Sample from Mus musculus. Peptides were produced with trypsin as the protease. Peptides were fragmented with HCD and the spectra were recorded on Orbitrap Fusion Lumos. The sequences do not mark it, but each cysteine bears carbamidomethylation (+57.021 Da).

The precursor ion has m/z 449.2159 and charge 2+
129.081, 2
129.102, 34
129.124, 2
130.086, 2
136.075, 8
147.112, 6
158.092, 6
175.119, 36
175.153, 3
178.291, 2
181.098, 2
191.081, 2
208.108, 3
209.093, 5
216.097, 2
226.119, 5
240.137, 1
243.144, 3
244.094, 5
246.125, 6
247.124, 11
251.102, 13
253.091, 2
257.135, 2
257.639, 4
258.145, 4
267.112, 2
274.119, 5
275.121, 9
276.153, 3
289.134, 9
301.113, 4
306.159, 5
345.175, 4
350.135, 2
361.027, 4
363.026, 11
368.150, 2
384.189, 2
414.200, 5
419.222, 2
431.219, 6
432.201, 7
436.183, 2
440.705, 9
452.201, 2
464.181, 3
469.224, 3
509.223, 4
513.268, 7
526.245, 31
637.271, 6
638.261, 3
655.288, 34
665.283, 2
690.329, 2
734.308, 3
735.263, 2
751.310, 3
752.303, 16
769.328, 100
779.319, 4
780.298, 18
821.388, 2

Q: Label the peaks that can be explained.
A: y1+ +R 175.119, y2+ +M 306.159, y3+ +Y 469.224, y4+ +G 526.245, y5+ +E 655.288, y6+ +N 769.328, b2+ +KN 243.144, y1-NH3+ 158.092, y2-NH3+ 289.134, y3-NH3+ 452.201, y4-NH3+ 509.223, y5-H2O+ 637.271, y5-NH3+ 638.261, y6-H2O+ 751.310, y6-NH3+ 752.303, b2-NH3+ 226.119, precursor-NH3++ 440.705, internal NE-CO 216.097, internal NE 244.094, internal NEG 301.113, internal EGY 350.135, internal NEGY 464.181, immonium Y 136.075

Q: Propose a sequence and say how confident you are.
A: KNEGYMR
Match confidence: 99%

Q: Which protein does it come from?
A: Eukaryotic translation initiation factor 3 subunit C (Eif3c, Q8R1B4), residues 892 to 898.

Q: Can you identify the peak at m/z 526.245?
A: The peak at m/z 526.245 belongs to y4+, i.e. the last 4 residues (GYMR), charge 1+.

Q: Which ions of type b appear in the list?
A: b2.